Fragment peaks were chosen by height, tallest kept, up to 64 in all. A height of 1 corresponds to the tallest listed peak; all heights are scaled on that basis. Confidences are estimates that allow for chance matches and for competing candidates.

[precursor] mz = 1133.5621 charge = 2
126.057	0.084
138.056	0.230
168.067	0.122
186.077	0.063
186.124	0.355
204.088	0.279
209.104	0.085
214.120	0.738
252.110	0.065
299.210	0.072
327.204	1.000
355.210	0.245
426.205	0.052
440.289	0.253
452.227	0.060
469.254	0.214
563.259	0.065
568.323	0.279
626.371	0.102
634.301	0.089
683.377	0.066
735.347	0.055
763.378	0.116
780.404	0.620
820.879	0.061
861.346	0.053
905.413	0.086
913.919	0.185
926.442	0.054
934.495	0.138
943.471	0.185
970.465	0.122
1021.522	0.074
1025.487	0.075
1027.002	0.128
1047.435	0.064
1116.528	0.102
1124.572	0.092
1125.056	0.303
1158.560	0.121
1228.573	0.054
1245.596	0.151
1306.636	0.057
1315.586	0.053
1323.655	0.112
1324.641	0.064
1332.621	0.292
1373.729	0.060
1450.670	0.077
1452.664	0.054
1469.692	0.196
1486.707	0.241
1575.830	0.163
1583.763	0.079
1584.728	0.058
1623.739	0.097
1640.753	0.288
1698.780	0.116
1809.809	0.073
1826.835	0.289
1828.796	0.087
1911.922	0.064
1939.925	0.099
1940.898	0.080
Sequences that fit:
  NVIIWGNHSSSQYPDVNHAK [confident]
PTMs: none
Elemental formula: C100H148N30O31
Precursor error: +7.5 ppm
Share of listed intensity explained: 81%
Bond coverage: 14 of 19
Observed mass: 2265.110 Da
Residues the ladder does not order: N1-V2, G6-N7, S11-Q12, H18-K20
Fragment matches:
327.204 b3
214.120 b2
780.404 y7
186.124 a2
1125.056 parent-NH3++
1332.621 y12
1826.835 y16
1640.753 y15
568.323 y5
440.289 b4
355.210 y3
1486.707 b13
469.254 y4
1469.692 y13
943.471 y8
913.919 y16++
1245.596 y11
934.495 b8
1027.002 y18++
970.465 y17++
1158.560 y10
1698.780 b15
763.378 y7-NH3
1323.655 b12
626.371 b5
1939.925 y17
1623.739 y15-NH3
634.301 internal PDVNHA
905.413 y16-NH3++
209.104 internal HA
1583.763 b14
1021.522 b9
1809.809 y16-NH3
299.210 a3
252.110 internal NH
563.259 internal PDVNH
1911.922 b17
820.879 y15++
452.227 y4-NH3
1306.636 b12-NH3
735.347 y13++
926.442 y8-NH3
1452.664 y13-NH3
1228.573 y11-NH3
1315.586 y12-NH3

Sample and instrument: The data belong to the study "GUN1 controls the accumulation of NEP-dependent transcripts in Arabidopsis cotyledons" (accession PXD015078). Sample from Arabidopsis thaliana. The sample: strain: Col-0; genotype: wild type; material: seedlings (cotyledons); treatment: none (no lincomycin); time: 6 days after sowing; extract: soluble protein fraction. Proteolysis was carried out with trypsin. Mass spectrometer used: Q Exactive.